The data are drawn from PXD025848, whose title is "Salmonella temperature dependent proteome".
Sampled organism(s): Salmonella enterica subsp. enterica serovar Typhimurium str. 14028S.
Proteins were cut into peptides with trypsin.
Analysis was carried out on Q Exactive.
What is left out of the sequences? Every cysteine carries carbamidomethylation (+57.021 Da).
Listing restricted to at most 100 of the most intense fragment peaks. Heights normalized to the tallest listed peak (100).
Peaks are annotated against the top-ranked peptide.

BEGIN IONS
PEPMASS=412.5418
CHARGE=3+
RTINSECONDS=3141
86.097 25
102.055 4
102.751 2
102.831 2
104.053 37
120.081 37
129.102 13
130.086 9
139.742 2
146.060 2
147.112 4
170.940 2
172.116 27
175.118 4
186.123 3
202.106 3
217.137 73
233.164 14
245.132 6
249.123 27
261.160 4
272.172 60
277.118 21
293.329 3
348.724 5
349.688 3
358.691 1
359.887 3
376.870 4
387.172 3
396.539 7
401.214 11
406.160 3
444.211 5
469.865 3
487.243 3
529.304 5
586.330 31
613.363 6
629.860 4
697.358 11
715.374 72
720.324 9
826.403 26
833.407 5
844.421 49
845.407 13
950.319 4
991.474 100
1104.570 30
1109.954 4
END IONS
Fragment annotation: 175.118 [y1 +R], 272.172 [y2 +P], 401.214 [y3 +E], 529.304 [y4 +K], 586.330 [y5 +G], 715.374 [y6 +E], 844.421 [y7 +E], 1104.570 [y9 +IF], 245.132 [b2 +MI], 697.358 [y6-H2O], 826.403 [y7-H2O], 487.243 [y8-H2O^2], 217.137 [a2], 186.123 [internal GK], 233.164 [internal IF-CO], 249.123 [internal FE-CO], 261.160 [internal IF], 277.118 [internal FE], 406.160 [internal FEE], 444.211 [internal EEGK], 86.097 [immonium L/I], 102.055 [immonium E], 104.053 [immonium M], 120.081 [immonium F]
Candidates, best first:
1) MIFEEGKEPR 99%
PTMs: none
Elemental formula: C54H86N14O17S
Theoretical neutral mass: 1234.6016 Da
Bonds covered: 9 of 9
Measured neutral mass: 1234.604 Da